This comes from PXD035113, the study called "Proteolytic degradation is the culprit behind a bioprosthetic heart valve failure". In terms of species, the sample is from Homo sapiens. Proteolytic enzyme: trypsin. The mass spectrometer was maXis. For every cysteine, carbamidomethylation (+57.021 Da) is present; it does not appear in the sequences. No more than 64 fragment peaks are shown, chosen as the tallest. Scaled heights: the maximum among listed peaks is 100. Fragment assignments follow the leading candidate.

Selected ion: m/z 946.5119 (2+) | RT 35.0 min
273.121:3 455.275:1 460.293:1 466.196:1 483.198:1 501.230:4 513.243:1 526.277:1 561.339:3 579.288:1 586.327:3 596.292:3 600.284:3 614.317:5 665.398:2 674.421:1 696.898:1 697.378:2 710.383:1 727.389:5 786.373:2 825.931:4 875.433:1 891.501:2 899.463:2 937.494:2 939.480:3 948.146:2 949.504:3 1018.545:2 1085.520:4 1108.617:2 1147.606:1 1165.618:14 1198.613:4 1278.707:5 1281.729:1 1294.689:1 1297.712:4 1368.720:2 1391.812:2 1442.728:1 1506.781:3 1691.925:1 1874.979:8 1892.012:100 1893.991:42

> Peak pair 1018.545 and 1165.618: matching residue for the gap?
Subtraction gives 147.073, which matches the residue mass of phenylalanine (F) (147.068).

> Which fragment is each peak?
460.29 is y4, 561.34 is y5 +T, 674.42 is y6 +L, 1018.55 is y9 +QTD, 1165.62 is y10 +F, 1278.71 is y11 +I, 1391.81 is y12 +I, 273.12 is b3 +SNA, 501.23 is b5 +LD, 614.32 is b6 +I, 727.39 is b7 +I, 1147.61 is y10-H2O, 596.29 is b6-H2O, 710.38 is b7-NH3, 937.49 is p-H2O^2+, 1892.01 is p

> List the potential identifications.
{"SNALDIIFQTDLTGQKK": "99%"}
Likely interfering peptide: VGSPNAAVLWLWSSHNR/2 at m/z 947.49, with 600.28 is y5, 1108.62 is b11, 1198.61 is y9, 1294.69 is b12, 1368.72 is y11